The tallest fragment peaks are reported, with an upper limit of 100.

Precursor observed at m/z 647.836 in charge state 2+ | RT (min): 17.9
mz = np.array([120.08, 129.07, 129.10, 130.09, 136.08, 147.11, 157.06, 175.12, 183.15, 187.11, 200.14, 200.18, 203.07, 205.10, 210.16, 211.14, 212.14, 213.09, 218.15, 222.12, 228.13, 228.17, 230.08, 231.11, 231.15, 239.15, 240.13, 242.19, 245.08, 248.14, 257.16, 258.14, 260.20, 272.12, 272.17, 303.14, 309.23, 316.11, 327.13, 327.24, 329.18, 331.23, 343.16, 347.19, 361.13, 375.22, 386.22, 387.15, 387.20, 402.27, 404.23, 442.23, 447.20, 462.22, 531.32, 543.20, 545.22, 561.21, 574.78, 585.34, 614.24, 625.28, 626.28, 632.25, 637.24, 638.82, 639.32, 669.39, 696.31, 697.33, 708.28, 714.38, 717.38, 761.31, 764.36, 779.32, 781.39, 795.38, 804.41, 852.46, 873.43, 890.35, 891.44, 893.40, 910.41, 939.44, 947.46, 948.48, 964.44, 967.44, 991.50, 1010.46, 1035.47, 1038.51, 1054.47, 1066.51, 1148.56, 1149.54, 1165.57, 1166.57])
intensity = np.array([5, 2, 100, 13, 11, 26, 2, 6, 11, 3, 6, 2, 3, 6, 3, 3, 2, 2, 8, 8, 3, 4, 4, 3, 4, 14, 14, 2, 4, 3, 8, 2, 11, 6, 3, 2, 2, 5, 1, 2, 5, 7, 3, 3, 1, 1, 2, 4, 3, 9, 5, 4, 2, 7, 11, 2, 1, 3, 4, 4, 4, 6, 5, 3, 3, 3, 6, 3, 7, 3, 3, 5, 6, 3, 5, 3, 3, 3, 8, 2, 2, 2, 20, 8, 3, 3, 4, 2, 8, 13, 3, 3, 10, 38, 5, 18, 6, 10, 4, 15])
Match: KQFSSADEAALK
Probability correct: 0.99
Modified residues: none; Calculated monoisotopic mass: 1293.6565 Da; Intensity explained: 60%; Cleavages seen: 10 of 11; Protein's organism: Homo sapiens; Measured neutral mass: 1293.657 Da; Termini: one end was not made by the enzyme; Residues whose order the peaks leave open: A6-D7
Identified fragments: 129.10 -> y1-H2O, 1038.51 -> y10, 147.11 -> y1, 891.44 -> y9, 1166.57 -> y11, 240.13 -> b2-NH3, 239.15 -> b2-H2O, 130.09 -> y1-NH3, 531.32 -> y5, 260.20 -> y2, 1149.54 -> y11-NH3, 1035.47 -> b10, 402.27 -> y4, 804.41 -> y8, 893.40 -> b8, 257.16 -> b2, 964.44 -> b9, 331.23 -> y3, 272.12 -> internal EAA, 717.38 -> y7, 1148.56 -> b11, 639.32 -> precursor-NH3++, 764.36 -> b7, 404.23 -> b3, 316.11 -> internal ADE, 120.08 -> imm F, 245.08 -> internal DE, 387.15 -> internal ADEA, 574.78 -> b11++, 387.20 -> b3-NH3, 242.19 -> y2-H2O, 386.22 -> b3-H2O, 447.20 -> b8++, 873.43 -> y9-H2O, 361.13 -> internal SSAD

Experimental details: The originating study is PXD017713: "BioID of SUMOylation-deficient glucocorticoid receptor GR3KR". The sample derives from Homo sapiens. Conditions of this sample: strain: Flp-In 293 T-REx; material: cells; genotype: BirA*-GR3KR SUMOylation-deficient glucocorticoid receptor (K277,293,703R), tetracycline-inducible; treatment: dexamethasone; time: 6 h; extract: Strep-Tactin biotin pull-down. Proteolysis: trypsin. Spectra from LTQ Orbitrap Elite, fragmentation method HCD.